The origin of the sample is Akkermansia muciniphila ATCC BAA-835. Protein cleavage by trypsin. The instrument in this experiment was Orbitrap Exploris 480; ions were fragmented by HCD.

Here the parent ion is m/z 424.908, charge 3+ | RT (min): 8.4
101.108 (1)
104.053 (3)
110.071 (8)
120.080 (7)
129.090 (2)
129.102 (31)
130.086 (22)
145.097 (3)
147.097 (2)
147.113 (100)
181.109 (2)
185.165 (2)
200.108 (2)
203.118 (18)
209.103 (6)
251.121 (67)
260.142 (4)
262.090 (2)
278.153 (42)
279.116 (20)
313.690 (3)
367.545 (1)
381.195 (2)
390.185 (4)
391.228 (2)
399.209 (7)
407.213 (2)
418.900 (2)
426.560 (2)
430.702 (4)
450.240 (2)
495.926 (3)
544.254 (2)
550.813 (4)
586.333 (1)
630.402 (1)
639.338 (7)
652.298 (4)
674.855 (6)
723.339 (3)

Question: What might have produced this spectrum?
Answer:
  TAHAYVNKQLK 0.99

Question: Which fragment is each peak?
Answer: y1 (147.11) | y5 (630.40) | y9++ (550.81) | y9+++ (367.55) | y10++ (586.33) | y10+++ (391.23) | b4 (381.20) | b5 (544.25) | y1-H2O (129.10) | y1-NH3 (130.09) | a2 (145.10) | precursor-H2O+++ (418.90) | imm K (101.11) | imm H (110.07)